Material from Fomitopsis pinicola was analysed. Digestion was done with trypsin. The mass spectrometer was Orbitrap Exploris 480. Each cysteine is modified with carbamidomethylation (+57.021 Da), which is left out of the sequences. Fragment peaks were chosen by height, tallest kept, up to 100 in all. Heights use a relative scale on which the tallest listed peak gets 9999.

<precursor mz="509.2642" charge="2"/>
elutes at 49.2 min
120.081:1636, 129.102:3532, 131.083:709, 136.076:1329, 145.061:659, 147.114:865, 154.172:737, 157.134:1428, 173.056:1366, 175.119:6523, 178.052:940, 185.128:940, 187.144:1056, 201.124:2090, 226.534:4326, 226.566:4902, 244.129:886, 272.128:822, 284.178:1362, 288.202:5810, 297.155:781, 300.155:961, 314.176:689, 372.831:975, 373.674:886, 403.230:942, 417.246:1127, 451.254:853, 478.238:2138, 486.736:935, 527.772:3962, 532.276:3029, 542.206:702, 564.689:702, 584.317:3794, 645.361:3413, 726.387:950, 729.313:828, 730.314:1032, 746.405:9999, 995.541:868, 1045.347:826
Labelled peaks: {"y6": 746.41, "y1": 175.12, "y2": 288.20, "y5": 645.36, "y4": 532.28, "int. VT": 201.12, "b2": 173.06, "y3": 417.25, "b7": 730.31, "a3": 244.13, "b3": 272.13, "y5-18(2+)": 314.18, "a2": 145.06}
Shortlist: {"DGVTLDEIR": "99%"}
Mods: none
Formula: C42H72N12O17
Measured neutral mass: 1016.514 Da